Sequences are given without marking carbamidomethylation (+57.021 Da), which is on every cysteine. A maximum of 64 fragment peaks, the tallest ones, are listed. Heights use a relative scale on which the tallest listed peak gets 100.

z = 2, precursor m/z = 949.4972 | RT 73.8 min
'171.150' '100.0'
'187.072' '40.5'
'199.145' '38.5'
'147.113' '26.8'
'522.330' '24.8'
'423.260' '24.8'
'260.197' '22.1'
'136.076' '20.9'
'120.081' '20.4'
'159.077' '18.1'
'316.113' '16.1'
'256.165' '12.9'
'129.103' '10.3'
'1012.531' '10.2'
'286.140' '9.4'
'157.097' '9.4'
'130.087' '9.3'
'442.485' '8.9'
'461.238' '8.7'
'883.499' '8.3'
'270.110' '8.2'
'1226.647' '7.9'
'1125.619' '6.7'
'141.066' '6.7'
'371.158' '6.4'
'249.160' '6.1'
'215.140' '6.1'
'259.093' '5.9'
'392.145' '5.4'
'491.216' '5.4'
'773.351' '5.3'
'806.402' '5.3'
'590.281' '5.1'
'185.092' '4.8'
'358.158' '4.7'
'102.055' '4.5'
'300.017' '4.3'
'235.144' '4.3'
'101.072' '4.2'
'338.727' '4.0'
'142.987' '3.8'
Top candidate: VVGEEGTTIEDFVVYLK (prob. 0.99)
Mods: none
Formula: C87H136N18O29
Explained intensity: 86%
Bond coverage: 10 of 16
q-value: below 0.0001
Protein: V-type ATP synthase alpha chain (atpA, A0A0B7GVM1)
Fragment annotation:
'171.150' '100.0' <a(2)>
'187.072' '40.5' <int GE>
'199.145' '38.5' <b(2)>
'147.113' '26.8' <y(1)>
'522.330' '24.8' <y(4)>
'423.260' '24.8' <y(3)>
'260.197' '22.1' <y(2)>
'136.076' '20.9' <imm(Y)>
'120.081' '20.4' <imm(F)>
'159.077' '18.1' <int GT>
'316.113' '16.1' <int GEE>
'256.165' '12.9' <b(3)>
'129.103' '10.3' <y(1)-H2O>
'1012.531' '10.2' <y(8)>
'286.140' '9.4' <int VGE>
'157.097' '9.4' <int VG>
'130.087' '9.3' <y(1)-NH3>
'442.485' '8.9' <?>
'461.238' '8.7' <int DFVV>
'883.499' '8.3' <y(7)>
'270.110' '8.2' <?>
'1226.647' '7.9' <y(10)>
'1125.619' '6.7' <y(9)>
'141.066' '6.7' <int GT-H2O>
'371.158' '6.4' <?>
'249.160' '6.1' <?>
'215.140' '6.1' <int TI>
'259.093' '5.9' <int EE>
'392.145' '5.4' <int EDF>
'491.216' '5.4' <int EDFV>
'773.351' '5.3' <?>
'806.402' '5.3' <?>
'590.281' '5.1' <?>
'185.092' '4.8' <?>
'358.158' '4.7' <?>
'102.055' '4.5' <imm(E)>
'300.017' '4.3' <?>
'235.144' '4.3' <?>
'101.072' '4.2' <?>
'338.727' '4.0' <?>
'142.987' '3.8' <?>

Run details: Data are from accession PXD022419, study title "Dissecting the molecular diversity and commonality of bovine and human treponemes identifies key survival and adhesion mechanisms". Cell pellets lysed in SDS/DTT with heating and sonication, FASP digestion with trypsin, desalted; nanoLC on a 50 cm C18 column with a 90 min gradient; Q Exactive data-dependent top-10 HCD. Sample details: material: cell pellet. Digested with trypsin. Instrument | Q Exactive.